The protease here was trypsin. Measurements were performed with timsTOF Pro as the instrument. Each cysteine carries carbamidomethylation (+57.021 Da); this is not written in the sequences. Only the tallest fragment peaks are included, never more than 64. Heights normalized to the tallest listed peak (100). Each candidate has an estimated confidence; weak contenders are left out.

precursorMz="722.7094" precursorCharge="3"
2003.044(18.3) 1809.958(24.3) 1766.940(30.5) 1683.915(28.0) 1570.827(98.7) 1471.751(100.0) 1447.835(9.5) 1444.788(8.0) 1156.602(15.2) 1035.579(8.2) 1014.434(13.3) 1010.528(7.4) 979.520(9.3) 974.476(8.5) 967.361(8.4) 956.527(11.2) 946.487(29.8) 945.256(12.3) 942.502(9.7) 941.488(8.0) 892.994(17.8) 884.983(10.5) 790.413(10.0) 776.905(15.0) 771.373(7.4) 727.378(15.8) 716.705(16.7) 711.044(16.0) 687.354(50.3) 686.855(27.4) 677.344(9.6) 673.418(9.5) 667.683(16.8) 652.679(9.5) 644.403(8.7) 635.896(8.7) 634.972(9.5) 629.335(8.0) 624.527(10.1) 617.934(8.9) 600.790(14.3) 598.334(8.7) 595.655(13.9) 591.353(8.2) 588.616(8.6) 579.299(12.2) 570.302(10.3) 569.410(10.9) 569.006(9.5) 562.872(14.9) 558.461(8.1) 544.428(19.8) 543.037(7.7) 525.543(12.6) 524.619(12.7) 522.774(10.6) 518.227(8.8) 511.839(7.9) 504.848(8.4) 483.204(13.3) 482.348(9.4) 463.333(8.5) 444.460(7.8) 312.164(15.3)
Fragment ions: 483.204: y4 | 946.487: b9 | 1156.602: b11 | 629.335: b12++ | 686.855: b13++ | 1471.751: b14 | 1570.827: b15 | 1683.915: b16 | 892.994: b17++ | 677.344: y6-H2O | 1010.528: y19-NH3++ | 570.302: b11-NH3++ | 727.378: b14-H2O++ | 776.905: b15-H2O++ | 1766.940: b17-H2O | 941.488: b18-H2O++ | 716.705: parent-H2O+++
Likeliest peptide: EAHPRGGQLPLTDVVITDTF
Conf.: 90%
Mods: none | Elemental formula: C96H152N26O31 | Calculated monoisotopic mass: 2165.1117 Da | Precursor mass error: -2.4 ppm | Cleavages seen: 8 of 19 | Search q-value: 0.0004 | Observed mass: 2165.106 Da | Stretches of unproven order: E1-L9, P10-L11, D18-F20